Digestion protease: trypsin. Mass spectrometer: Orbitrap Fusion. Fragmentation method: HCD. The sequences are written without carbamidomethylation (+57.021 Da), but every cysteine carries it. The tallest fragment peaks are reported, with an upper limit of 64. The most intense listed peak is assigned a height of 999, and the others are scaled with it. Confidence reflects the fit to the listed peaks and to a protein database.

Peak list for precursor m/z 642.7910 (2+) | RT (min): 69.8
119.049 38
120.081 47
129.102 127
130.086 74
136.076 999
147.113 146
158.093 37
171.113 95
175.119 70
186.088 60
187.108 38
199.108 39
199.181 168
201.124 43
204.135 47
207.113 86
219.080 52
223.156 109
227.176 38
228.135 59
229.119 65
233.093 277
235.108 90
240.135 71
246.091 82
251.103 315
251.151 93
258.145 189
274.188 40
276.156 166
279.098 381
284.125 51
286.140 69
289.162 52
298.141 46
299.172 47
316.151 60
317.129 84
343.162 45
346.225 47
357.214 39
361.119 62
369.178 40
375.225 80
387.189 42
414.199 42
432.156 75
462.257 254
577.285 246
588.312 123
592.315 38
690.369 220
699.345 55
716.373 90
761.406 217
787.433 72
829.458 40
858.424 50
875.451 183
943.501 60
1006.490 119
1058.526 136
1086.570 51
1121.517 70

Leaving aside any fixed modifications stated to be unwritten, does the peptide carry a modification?
No, none to report.

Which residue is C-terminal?
Lysine, i.e. K.

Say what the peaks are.
147.113  y1
276.156  y2
375.225  y3
462.257  y4
577.285  y5
690.369  y6
761.406  y7
875.451  y8
1006.490  y9
1121.517  y10
279.098  b2
129.102  y1-H2O
130.086  y1-NH3
258.145  y2-H2O
357.214  y3-H2O
858.424  y8-NH3
251.103  a2
158.093  internal-NA-CO
186.088  internal-NA
187.108  internal-SV
201.124  internal-LD-CO
229.119  internal-LD
246.091  internal-MN
298.141  internal-LDS-H2O
299.172  internal-NAL
316.151  internal-LDS
317.129  internal-MNA
361.119  internal-DMN
387.189  internal-ALDS
414.199  internal-NALD
432.156  internal-DMNA
136.076  imm. Y

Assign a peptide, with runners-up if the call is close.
{"YDMNALDSVEK": "high"}

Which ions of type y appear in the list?
y1, y2, y3, y4, y5, y6, y7, y8, y9 and y10.

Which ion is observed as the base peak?
At m/z 136.076 the ion is imm. Y, which denotes the immonium ion of tyrosine.